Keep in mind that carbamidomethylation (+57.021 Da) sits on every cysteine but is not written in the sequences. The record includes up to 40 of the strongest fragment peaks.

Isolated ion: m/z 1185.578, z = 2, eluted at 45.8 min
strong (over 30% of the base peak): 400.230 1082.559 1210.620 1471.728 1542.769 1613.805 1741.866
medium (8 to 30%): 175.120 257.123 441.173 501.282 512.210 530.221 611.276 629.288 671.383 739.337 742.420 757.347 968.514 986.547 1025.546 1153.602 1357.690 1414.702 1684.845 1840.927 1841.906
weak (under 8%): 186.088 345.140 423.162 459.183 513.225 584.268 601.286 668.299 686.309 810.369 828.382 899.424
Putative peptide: GGAASDAVGAAAGGFGAGGPEAGLTPQR - 0.99
Modifications: none
Formula: C99H156N32O36
Theoretical neutral mass: 2369.1360 Da
Backbone bonds with an ion: 21 of 27
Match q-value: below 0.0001
Protein match: Cysteine--tRNA ligase (cysS1, Q0RBP0)
Protein positions: 308-335
Observed mass: 2369.141 Da
Peak labels: 175.12 -> y1 +R | 400.23 -> y3 +PQ | 501.28 -> y4 +T | 671.38 -> y6 +GL | 742.42 -> y7 +A | 968.51 -> y9 +PE | 1025.55 -> y10 +G | 1082.56 -> y11 +G | 1153.60 -> y12 +A | 1210.62 -> y13 +G | 1357.69 -> y14 +F | 1414.70 -> y15 +G | 1471.73 -> y16 +G | 1542.77 -> y17 +A | 1613.81 -> y18 +A | 1684.85 -> y19 +A | 1741.87 -> y20 +G | 1840.93 -> y21 +V | 186.09 -> b3 +GGA | 257.12 -> b4 +A | 459.18 -> b6 +SD | 530.22 -> b7 +A | 629.29 -> b8 +V | 686.31 -> b9 +G | 757.35 -> b10 +A | 828.38 -> b11 +A | 899.42 -> b12 +A | 441.17 -> b6-H2O | 512.21 -> b7-H2O | 611.28 -> b8-H2O | 668.30 -> b9-H2O | 739.34 -> b10-H2O | 810.37 -> b11-H2O | 345.14 -> internal AASD

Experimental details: The sample was taken from Frankia alni ACN14a. Sample details: strain: ACN14a. Proteins were subjected to digestion with trypsin. Acquired on Q Exactive.